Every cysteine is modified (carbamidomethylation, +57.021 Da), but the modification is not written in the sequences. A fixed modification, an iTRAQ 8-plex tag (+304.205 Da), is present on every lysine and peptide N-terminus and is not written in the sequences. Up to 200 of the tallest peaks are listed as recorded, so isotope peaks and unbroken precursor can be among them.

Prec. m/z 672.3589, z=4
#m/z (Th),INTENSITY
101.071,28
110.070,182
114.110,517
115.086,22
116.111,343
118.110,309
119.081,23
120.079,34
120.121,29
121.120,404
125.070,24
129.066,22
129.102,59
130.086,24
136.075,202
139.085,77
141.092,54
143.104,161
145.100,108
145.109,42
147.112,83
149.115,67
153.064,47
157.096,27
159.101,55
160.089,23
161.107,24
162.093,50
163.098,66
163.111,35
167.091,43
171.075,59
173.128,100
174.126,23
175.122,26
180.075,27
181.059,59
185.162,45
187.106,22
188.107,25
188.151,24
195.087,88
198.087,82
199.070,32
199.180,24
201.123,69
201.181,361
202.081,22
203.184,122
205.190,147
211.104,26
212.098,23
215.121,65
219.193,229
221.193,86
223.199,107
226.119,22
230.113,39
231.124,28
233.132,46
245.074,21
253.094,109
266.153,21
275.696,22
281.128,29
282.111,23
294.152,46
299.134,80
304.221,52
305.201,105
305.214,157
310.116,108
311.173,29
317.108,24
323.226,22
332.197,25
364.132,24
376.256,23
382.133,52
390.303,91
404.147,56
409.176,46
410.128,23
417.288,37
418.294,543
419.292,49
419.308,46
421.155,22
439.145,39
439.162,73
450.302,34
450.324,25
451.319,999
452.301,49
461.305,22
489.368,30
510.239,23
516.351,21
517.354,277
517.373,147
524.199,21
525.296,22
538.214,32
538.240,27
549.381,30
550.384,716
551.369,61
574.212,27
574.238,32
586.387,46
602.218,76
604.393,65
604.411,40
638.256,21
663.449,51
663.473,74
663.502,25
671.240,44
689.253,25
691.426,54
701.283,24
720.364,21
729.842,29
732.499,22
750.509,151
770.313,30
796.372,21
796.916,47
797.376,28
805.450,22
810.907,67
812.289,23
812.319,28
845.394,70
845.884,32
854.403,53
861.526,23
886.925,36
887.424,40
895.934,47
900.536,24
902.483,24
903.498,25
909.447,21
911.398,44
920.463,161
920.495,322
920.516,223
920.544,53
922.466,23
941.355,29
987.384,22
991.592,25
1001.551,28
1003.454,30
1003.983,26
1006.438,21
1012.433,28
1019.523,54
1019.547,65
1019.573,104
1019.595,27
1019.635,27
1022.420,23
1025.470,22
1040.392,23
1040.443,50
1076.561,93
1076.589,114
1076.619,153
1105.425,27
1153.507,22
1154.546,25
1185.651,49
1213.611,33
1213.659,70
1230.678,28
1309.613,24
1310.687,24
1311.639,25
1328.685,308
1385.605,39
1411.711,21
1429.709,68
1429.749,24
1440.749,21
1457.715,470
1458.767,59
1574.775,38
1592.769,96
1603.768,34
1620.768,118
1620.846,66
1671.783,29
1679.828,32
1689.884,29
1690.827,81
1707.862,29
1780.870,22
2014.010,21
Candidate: IVSSNDVGHDEYSTQSLVK
Match confidence: almost certain
Molecular formula: C102[13C]14H188N30[15N]2O40
Theoretical neutral mass: 2685.4071 Da
Precursor error: -0.2 ppm
Matched intensity: 53%
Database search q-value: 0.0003
Species: Felis catus
Measured neutral mass: 2685.406 Da
Peaks accounted for:
- 101.071: imm. Q
- 110.070: imm. H
- 114.110: tag reporter
- 116.111: tag reporter
- 118.110: tag reporter
- 120.121: tag reporter
- 121.120: tag reporter
- 129.102: internal-VG-CO
- 136.075: imm. Y
- 157.096: internal-VG
- 167.091: internal-GH-CO
- 173.128: internal-SL-CO
- 187.106: internal-VS
- 195.087: internal-GH
- 201.123: internal-SL
- 202.081: internal-SN
- 230.113: internal-TQ
- 253.094: internal-HD
- 275.696: y2++
- 305.214: whole tag
- 310.116: internal-GHD
- 317.108: internal-SND
- 382.133: internal-HDE
- 390.303: a1
- 418.294: b1
- 451.319: y1
- 489.368: a2
- 517.373: b2
- 550.384: y2
- 586.387: b3-H2O
- 604.393: b3
- 663.473: y3
- 691.426: b4
- 720.364: b11-H2O++
- 732.499: y4-H2O
- 750.509: y4
- 796.916: y11-H2O++
- 810.907: b12++
- 845.394: b13-H2O++
- 845.884: b13-NH3++
- 854.403: b13++
- 861.526: y5-NH3
- 895.934: b14-H2O++
- 902.483: b6-H2O
- 920.495: b6
- 1001.551: b7-H2O
- 1003.454: b16-H2O++
- 1003.983: b16-NH3++
- 1019.573: b7
- 1076.589: b8
- 1185.651: a9
- 1213.659: b9
- 1310.687: b10-H2O
- 1311.639: b10-NH3
- 1328.685: b10
- 1457.715: b11
- 1603.768: b12-NH3
- 1620.768: b12

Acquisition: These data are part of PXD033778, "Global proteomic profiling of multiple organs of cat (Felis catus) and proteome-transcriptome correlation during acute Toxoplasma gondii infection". The analysed material came from Felis catus. Sample details: time: 7 days post-infection. Digestion protease: trypsin. Tandem mass spectra were obtained on TripleTOF 5600.